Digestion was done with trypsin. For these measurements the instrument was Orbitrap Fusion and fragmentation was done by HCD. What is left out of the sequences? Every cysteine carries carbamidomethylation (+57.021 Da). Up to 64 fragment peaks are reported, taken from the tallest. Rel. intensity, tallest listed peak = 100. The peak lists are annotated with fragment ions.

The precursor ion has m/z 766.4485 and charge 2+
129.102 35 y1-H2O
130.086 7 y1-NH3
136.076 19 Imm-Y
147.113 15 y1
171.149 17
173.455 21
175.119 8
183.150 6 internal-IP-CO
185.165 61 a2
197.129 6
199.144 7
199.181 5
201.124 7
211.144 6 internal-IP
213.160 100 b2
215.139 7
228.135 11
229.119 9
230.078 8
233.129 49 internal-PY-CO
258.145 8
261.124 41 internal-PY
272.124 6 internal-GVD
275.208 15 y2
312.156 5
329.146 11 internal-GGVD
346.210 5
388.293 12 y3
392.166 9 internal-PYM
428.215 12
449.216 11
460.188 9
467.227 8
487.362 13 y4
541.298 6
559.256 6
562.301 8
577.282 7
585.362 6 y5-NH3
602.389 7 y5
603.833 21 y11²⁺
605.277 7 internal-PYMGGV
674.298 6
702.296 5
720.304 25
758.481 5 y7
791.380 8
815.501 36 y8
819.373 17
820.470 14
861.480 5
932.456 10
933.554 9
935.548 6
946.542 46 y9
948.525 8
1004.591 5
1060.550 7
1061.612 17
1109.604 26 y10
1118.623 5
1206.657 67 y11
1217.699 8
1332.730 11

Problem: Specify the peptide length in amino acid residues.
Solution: Residues: 14.

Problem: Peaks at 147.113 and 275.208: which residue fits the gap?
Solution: gap=128.095; residue=lysine (K); residue mass=128.095

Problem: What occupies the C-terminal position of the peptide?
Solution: Lysine (K).

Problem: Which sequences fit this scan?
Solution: VLIPYMGGVDVIKK (prob. 0.99)

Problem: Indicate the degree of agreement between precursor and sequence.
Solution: The error is -1.3 ppm relative to the theoretical m/z of 766.4495.

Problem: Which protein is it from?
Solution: Serine--tRNA ligase (serS, Q8RH11), residues 408 to 421.

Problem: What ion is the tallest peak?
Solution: The ion b2 accounts for m/z 213.160: the first 2 residues (VL), charge 1+.